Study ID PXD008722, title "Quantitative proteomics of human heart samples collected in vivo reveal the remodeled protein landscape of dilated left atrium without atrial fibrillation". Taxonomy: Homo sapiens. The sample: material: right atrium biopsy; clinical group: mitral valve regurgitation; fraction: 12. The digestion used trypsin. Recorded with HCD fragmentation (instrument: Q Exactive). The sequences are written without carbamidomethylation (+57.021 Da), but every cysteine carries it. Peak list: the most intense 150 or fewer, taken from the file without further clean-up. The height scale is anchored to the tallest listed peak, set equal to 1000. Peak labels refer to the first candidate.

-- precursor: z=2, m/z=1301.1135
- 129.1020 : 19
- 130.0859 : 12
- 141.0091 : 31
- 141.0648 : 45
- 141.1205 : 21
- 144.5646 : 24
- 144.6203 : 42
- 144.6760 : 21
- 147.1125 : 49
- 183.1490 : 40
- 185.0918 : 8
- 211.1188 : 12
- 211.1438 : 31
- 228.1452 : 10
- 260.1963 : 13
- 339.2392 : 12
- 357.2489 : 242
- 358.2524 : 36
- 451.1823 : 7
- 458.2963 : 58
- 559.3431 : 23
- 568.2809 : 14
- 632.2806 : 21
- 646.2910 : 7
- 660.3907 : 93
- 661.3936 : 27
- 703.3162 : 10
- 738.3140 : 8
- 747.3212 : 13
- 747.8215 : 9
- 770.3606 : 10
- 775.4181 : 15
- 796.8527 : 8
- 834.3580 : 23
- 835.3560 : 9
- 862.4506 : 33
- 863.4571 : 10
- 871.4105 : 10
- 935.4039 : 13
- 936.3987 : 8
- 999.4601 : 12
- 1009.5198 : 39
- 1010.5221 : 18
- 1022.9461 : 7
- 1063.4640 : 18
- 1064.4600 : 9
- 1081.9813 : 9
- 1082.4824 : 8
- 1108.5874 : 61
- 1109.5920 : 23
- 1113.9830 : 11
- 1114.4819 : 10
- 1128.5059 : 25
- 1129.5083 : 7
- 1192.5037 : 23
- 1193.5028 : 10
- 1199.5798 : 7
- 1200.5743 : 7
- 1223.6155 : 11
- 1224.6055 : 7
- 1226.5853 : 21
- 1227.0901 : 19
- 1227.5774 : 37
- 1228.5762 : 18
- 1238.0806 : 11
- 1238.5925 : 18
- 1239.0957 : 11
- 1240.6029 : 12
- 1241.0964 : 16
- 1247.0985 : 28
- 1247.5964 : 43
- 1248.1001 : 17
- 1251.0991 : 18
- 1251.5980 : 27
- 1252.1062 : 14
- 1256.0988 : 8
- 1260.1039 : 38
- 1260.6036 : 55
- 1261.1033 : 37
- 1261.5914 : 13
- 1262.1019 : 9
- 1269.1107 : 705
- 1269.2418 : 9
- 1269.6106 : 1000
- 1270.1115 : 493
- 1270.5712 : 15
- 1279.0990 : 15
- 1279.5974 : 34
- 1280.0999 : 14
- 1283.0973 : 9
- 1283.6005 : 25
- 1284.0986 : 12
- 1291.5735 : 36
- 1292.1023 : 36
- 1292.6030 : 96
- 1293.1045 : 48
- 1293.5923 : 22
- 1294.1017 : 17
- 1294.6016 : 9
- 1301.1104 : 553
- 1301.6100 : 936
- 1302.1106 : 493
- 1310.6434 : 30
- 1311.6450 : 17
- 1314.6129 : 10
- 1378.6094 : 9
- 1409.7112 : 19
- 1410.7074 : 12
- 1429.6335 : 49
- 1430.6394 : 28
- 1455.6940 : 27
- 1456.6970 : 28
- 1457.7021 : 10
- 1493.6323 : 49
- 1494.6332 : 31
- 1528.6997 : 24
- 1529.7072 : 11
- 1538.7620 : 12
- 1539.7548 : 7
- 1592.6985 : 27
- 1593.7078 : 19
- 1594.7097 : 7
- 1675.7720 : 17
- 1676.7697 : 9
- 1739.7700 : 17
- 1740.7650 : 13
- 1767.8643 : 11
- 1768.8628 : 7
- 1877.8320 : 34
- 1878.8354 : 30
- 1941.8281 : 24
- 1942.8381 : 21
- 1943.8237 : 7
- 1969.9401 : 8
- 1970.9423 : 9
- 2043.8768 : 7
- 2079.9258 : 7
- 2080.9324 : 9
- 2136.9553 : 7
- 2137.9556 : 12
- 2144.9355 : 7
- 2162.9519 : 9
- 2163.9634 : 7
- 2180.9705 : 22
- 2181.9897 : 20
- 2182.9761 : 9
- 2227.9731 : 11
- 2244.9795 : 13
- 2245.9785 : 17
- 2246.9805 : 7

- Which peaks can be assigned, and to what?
  y1 (147.1125); y2 (260.1963); y3 (357.2489); y4 (458.2963); y5 (559.3431); y6 (660.3907); y7 (775.4181); y8 (862.4506); y9 (1009.5198); y10 (1108.5874); y11 (1223.6155); y12 (1310.6434); y13 (1409.7112); y14 (1538.7620); y16 (1767.8643); y18 (1969.9401); b2 (228.1452); b5 (632.2806); b6 (703.3162); b7 (834.3580); b8 (935.4039); b9 (1063.4640); b10 (1192.5037); b11 (1291.5735); b11²⁺ (646.2910); b12 (1378.6094); b13 (1493.6323); b13²⁺ (747.3212); b14 (1592.6985); b14²⁺ (796.8527); b15 (1739.7700); b17 (1941.8281); b20 (2244.9795); y1-H2O (129.1020); y1-NH3 (130.0859); y3-H2O (339.2392); b2-NH3 (211.1188); b5-CH4SO (568.2809); b7-CH4SO (770.3606); b8-CH4SO (871.4105); b9-CH4SO (999.4601); b10-CH4SO (1128.5059); b11-CH4SO (1227.5774); b12-CH4SO (1314.6129); b13-CH4SO (1429.6335); b13-H2O²⁺ (738.3140); b14-CH4SO (1528.6997); b15-CH4SO (1675.7720); b17-CH4SO (1877.8320); b19-CH4SO (2079.9258); b20-CH4SO (2180.9705); b20-H2O²⁺ (1113.9830); precursor-CH4SO²⁺ (1269.1107); precursor-H2O²⁺ (1292.1023); precursor-NH3²⁺ (1292.6030); precursor²⁺ (1301.1104); int(PI-CO) (183.1490); int(PI) (211.1438); int(FSDT) (451.1823); y3+i (358.2524); y6+i (661.3936); b13²⁺+i (747.8215); b7+i (835.3560); y8+i (863.4571); y9+i (1010.5221); b9+i (1064.4600); y10+i (1109.5920); b20-H2O²⁺+i (1114.4819); b10-CH4SO+i (1129.5083); b10+i (1193.5028); b11-CH4SO+i (1228.5762); precursor-CH4SO²⁺+i (1269.6106); precursor-CH4SO²⁺+2i (1270.1115); precursor-NH3²⁺+i (1293.1045); precursor²⁺+i (1301.6100); precursor²⁺+2i (1302.1106); y12+i (1311.6450); y13+i (1410.7074); b13-CH4SO+i (1430.6394); b13+i (1494.6332); b14-CH4SO+i (1529.7072); y14+i (1539.7548); b14+i (1593.7078); b14+2i (1594.7097); b15-CH4SO+i (1676.7697); b15+i (1740.7650); y16+i (1768.8628); b17-CH4SO+i (1878.8354); b17+i (1942.8381); y18+i (1970.9423); b19-CH4SO+i (2080.9324); b20-CH4SO+i (2181.9897); b20-CH4SO+2i (2182.9761); b20+i (2245.9785); b20+2i (2246.9805)

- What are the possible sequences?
  * ARM[Oxidation]QEAMTQEVSDVFSDTTTPIK (near certain)

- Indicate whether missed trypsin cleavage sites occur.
  1, on the C-terminal side of R2.

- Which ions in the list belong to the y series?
  y1, y2, y3, y4, y5, y6, y7, y8, y9, y10, y11, y12, y13, y14, y16 and y18.

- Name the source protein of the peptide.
  Vinculin (VCL, P18206), residues 585 to 607.

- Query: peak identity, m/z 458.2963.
  At m/z 458.2963 the ion is y4, which denotes the last 4 residues (TPIK), charge 1+.